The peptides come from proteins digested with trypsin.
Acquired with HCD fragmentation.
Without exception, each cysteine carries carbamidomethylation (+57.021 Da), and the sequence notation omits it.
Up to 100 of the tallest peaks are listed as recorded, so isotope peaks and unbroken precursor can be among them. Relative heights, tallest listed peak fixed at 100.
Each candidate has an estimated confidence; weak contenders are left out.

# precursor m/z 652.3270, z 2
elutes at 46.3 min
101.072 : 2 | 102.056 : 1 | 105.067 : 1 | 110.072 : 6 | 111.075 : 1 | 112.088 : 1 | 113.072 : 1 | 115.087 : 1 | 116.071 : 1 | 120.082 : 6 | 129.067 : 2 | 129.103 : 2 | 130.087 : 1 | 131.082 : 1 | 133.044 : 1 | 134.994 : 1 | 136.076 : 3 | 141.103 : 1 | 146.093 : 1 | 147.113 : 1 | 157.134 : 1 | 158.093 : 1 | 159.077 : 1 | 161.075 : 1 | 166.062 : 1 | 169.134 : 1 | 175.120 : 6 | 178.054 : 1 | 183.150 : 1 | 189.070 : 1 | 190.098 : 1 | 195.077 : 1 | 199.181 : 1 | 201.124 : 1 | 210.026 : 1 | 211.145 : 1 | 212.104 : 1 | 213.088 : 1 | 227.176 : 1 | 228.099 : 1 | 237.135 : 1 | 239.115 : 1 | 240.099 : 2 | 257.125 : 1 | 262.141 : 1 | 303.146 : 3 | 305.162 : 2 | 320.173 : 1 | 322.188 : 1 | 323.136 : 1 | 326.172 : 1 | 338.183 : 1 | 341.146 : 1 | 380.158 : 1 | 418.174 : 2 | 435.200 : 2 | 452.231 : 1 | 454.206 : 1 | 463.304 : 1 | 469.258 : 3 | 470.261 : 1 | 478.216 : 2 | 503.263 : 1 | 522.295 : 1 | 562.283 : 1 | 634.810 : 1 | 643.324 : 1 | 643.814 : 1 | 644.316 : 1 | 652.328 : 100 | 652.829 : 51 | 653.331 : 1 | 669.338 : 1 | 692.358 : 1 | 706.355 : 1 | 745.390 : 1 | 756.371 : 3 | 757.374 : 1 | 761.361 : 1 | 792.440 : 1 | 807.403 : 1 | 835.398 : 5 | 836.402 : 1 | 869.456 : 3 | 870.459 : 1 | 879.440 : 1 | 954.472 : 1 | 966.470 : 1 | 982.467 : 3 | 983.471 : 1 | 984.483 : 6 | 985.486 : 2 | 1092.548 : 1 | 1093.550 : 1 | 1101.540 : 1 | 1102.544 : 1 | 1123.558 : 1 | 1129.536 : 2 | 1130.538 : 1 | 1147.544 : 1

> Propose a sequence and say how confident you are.
YRDISAEFFR
Assignment confidence: very high, 99%

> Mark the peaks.
imm E 102.056 | imm R-NH3 112.088 | imm F 120.082 | internal SA-CO 131.082 | imm Y 136.076 | y1-NH3 158.093 | internal SA 159.077 | y1 175.120 | internal IS 201.124 | b2-NH3 303.146 | y2-NH3 305.162 | b2 320.173 | y2 322.188 | b3-NH3 418.174 | b3 435.200 | y3-NH3 452.231 | y3 469.258 | y3 iso1 470.261 | y9-NH3 2+ 562.283 | precursor-H2O 2+ 643.324 | precursor-NH3 2+ 643.814 | precursor-NH3 2+ iso1 644.316 | precursor 2+ 652.328 | precursor 2+ iso1 652.829 | precursor 2+ iso2 653.331 | y5 669.338 | b6 706.355 | y6 756.371 | y6 iso1 757.374 | a7 807.403 | b7 835.398 | b7 iso1 836.402 | y7 869.456 | y7 iso1 870.459 | a8 954.472 | y8-H2O 966.470 | b8 982.467 | b8 iso1 983.471 | y8 984.483 | y8 iso1 985.486 | a9 1101.540 | a9 iso1 1102.544 | y9-NH3 1123.558 | b9 1129.536 | b9 iso1 1130.538

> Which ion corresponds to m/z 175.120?
The signal at m/z 175.120 is annotated y1: the last residue (R), charge 1+.

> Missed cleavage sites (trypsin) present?
1 (after R2).

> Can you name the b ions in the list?
b2, b3, b6, b7, b8 and b9.

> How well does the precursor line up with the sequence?
Against the calculated m/z of 652.3251, the error is +2.9 ppm.